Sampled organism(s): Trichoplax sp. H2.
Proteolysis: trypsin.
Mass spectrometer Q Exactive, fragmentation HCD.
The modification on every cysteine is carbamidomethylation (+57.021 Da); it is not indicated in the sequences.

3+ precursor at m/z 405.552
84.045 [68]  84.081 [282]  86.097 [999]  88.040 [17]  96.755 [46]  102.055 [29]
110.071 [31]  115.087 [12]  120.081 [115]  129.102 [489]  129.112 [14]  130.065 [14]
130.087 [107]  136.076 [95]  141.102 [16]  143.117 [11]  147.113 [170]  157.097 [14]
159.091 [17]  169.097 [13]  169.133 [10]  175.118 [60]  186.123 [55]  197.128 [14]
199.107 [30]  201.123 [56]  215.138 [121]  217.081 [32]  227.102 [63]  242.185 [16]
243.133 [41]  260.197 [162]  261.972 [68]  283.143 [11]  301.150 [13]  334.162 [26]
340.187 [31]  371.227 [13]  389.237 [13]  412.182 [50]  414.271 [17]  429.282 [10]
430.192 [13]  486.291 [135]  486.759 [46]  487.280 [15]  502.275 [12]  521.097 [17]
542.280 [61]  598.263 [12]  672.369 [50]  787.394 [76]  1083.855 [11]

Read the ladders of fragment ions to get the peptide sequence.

The precursor's neutral mass is 1213.634 Da, given m/z 405.552 and charge 3+.

y fragments, read from the C-terminus, starting with one water and one proton (19.018):
y1 147.113: +128.095 = K
y2 260.197: +113.084 = L/I
y3 389.237: +129.040 = E
y4 486.291: +97.054 = P
y5 672.369: +186.078 = W
y6 787.394: +115.025 = D
Beyond the last y ion, up to the whole peptide (MH+): 427.25 = an open gap

Together the steps give <427.25>DWPELK, with each open stretch written as its mass. Mass does not tell L from I, so L stands for either.

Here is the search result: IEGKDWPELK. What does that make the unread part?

The gap of 427.25 is IEGK, calculated 427.243.
Its calculated mass is 1213.634 Da, and the precursor gives 1213.634.

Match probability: 99%
Interpreted peaks: 84.045 (imm E-H2O); 84.081 (imm K-NH3); 86.097 (imm L/I); 88.040 (imm D); 102.055 (imm E); 129.102 (y1-H2O); 130.087 (y1-NH3); 147.113 (y1); 159.091 (imm W); 186.123 (GK internal); 199.107 (PE-CO internal); 215.138 (a2); 227.102 (PE internal); 242.185 (y2-H2O); 243.133 (b2); 260.197 (y2); 301.150 (GKD internal); 340.187 (PEL internal); 371.227 (y3-H2O); 389.237 (y3); 430.192 (EGKD internal); 486.291 (y4); 486.759 (y8++); 542.280 (y9-H2O++); 672.369 (y5); 787.394 (y6)